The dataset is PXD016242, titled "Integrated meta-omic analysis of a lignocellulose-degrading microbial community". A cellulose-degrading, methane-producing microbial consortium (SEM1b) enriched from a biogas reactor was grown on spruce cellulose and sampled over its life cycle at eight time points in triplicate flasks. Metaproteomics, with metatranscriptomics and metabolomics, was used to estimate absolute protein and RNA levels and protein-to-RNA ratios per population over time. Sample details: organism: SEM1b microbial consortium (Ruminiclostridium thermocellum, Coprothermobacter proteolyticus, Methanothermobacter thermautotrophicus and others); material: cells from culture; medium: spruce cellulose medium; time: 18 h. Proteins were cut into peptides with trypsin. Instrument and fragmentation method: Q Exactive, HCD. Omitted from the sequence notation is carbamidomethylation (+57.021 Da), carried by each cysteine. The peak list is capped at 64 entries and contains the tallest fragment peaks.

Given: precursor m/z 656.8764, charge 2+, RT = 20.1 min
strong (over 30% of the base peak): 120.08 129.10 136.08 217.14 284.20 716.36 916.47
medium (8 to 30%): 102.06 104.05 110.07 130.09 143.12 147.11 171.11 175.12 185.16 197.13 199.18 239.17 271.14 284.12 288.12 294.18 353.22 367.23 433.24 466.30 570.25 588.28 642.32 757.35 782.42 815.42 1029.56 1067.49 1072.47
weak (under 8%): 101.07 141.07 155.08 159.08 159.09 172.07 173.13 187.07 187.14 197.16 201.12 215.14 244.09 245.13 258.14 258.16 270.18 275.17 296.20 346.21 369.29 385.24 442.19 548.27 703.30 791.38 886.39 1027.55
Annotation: 147.11 y1 +K | 275.17 y2 +Q | 346.21 y3 +A | 433.24 y4 +S | 548.27 y5 +D | 716.36 y7 +PA | 815.42 y8 +V | 916.47 y9 +T | 1029.56 y10 +I | 171.11 b2 +IG | 284.20 b3 +I | 129.10 y1-H2O | 130.09 y1-NH3 | 258.14 y2-NH3 | 143.12 a2 | 284.12 int(PAD) | 385.24 int(GIIT) | 442.19 int(PADSA) | 570.25 int(PADSAQ) | 101.07 immonium Q
Match: IGIITVPADSAQK
Posterior probability: 99%
Other contenders: none in contention
Modifications: none
Formula: C58H101N15O19
Theoretical neutral mass: 1311.7398 Da
Precursor mass error: -1.2 ppm
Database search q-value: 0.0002
Protein: Redox-sensing transcriptional repressor Rex (rex, A3DCI1)
Species: Acetivibrio thermocellus
Order taken from the database: I1-G2, P7-A8